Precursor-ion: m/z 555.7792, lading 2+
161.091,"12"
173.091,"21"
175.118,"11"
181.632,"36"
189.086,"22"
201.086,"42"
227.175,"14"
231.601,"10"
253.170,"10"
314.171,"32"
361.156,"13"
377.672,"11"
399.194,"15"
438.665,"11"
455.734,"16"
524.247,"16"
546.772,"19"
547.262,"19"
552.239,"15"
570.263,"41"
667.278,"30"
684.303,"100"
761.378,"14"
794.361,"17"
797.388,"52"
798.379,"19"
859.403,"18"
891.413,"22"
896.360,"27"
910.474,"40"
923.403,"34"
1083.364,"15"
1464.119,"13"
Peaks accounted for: 570.263 -> y5, 684.303 -> y6, 797.388 -> y7, 399.194 -> y7^2+, 910.474 -> y8, 455.734 -> y8^2+, 201.086 -> b2, 314.171 -> b3, 667.278 -> y6-NH3, 173.091 -> a2, 546.772 -> precursor-H2O^2+, 547.262 -> precursor-NH3^2+, 227.175 -> int(LL)
Peptide call: EALLNGDNHK (0.90)
PTMs: none | Elemental formula: C46H75N15O17 | Theoretical neutral mass: 1109.5465 Da | Mass error: -2.4 ppm | From protein: Alkaline ceramidase YPC1 (YPC1, P38298) | Location: 119-128

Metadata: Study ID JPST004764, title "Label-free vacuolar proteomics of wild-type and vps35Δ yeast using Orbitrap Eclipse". This sample is of Saccharomyces cerevisiae origin. The study asks which proteins, especially retromer cargoes, accumulate in the vacuole when the retromer subunit Vps35 is missing. Vacuoles were isolated from wild-type and vps35 deletion budding yeast grown to stationary phase and compared by label-free proteomics. Sample details: strain: BY4741; material: isolated vacuoles; genotype: vps35 deletion; time: stationary phase. The proteins were cleaved with trypsin. Mass spectrometer Orbitrap Eclipse, fragmentation HCD.